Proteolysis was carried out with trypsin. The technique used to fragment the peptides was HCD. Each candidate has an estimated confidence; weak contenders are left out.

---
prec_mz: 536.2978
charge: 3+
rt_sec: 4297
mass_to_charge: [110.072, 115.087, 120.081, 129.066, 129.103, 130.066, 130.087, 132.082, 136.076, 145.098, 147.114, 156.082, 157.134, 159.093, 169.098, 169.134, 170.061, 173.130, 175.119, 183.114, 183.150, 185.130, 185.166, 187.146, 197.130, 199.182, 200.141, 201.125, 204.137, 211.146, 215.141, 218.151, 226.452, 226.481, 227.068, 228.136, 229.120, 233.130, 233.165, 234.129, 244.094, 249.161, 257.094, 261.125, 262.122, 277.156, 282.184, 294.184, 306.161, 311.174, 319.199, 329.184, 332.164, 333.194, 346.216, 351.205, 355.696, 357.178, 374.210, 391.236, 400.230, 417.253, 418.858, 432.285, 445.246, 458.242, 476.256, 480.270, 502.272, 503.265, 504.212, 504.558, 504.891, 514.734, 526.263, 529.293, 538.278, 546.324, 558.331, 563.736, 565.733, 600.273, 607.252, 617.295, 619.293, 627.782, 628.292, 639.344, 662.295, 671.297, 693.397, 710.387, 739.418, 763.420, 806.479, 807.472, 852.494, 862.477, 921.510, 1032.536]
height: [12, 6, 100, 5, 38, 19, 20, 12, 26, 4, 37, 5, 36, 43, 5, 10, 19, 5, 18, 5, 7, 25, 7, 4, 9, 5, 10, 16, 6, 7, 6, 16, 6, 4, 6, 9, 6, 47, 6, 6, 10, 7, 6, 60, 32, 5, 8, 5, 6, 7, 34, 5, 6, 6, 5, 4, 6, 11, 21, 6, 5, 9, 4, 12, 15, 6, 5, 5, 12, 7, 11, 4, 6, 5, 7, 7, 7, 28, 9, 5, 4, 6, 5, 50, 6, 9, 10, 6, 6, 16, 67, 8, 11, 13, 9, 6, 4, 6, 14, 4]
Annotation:
147.11 → y1
218.15 → y2
319.20 → y3
432.29 → y4
546.32 → y5
693.40 → y6
806.48 → y7
921.51 → y8
185.13 → b2
282.18 → b3
445.25 → b4
558.33 → b5
129.10 → y1-H2O
130.09 → y1-NH3
200.14 → y2-H2O
201.13 → y2-NH3
1032.54 → y9-NH3
157.13 → a2
417.25 → a4
311.17 → NIT-H2O internal
329.18 → NIT internal
332.16 → APY internal
357.18 → IQD internal
374.21 → PYI internal
476.26 → FNIT internal
502.27 → PYIQ internal
617.30 → PYIQD internal
120.08 → immonium F
136.08 → immonium Y
Match: LAPYIQDIFNITAK (99%)
Molecular formula: C76H119N17O21 | Calculated monoisotopic mass: 1605.8766 Da | Backbone bonds with an ion: 12 of 13 | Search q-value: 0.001 | Residues whose order the peaks leave open: L1-A2